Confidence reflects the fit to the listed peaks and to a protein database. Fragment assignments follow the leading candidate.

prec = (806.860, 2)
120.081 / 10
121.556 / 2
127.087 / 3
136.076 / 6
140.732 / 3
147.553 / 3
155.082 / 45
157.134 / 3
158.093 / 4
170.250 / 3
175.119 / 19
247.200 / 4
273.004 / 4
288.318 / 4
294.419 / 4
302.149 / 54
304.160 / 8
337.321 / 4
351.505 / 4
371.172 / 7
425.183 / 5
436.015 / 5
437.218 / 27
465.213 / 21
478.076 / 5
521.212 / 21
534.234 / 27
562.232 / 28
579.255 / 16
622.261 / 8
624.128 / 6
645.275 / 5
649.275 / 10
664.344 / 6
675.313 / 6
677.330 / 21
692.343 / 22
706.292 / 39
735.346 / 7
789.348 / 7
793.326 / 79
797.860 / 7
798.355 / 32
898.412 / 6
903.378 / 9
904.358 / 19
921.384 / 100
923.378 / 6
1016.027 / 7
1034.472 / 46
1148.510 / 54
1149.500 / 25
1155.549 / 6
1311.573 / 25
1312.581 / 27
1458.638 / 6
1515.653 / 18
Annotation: immonium F at 120.081, a2+ at 127.087, immonium Y at 136.076, b2+ at 155.082, y1-NH3+ at 158.093, y1+ at 175.119, b3+ at 302.149, y2+ at 304.160, FYN internal at 425.183, a4+ at 437.218, b4+ at 465.213, y4+ at 521.212, b5-NH3+ at 562.232, b5+ at 579.255, y5+ at 649.275, a6+ at 664.344, b6-NH3+ at 675.313, b6+ at 692.343, y6+ at 706.292, y7+ at 793.326, p-H2O++ at 797.860, p-NH3++ at 798.355, y8-H2O+ at 903.378, y8-NH3+ at 904.358, y8+ at 921.384, y9+ at 1034.472, y10+ at 1148.510, y11+ at 1311.573, y11+ 13C at 1312.581, y12+ at 1458.638, y13+ at 1515.653
Suggested sequence: PGFYNLQSGQGC(cam)ER, confident, 99%
PTMs: carbamidomethylation on C12; Elemental formula: C68H101N21O23S; Calculated monoisotopic mass: 1611.7100 Da; Matched intensity: 81%; Backbone bonds with an ion: 12 of 13; Taxon: Homo sapiens; Order taken from the database: G11-C12

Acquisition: In terms of species, the sample is from Homo sapiens. Exosomes secreted by four epithelial ovarian cancer cell lines (OVCAR3, OVCAR433, OVCAR5, SKOV3) were profiled by shotgun proteomics to achieve deep coverage. The exosome proteomes were compared with public exosome data and the NCI 60 cell line proteome; each cell line was sampled at different passages with duplicate injections. Recorded for this sample: strain: OVCAR433; material: exosomes from cell culture; health: epithelial ovarian cancer; method: Q Exactive LC-MS/MS. Which fragmentation method? HCD.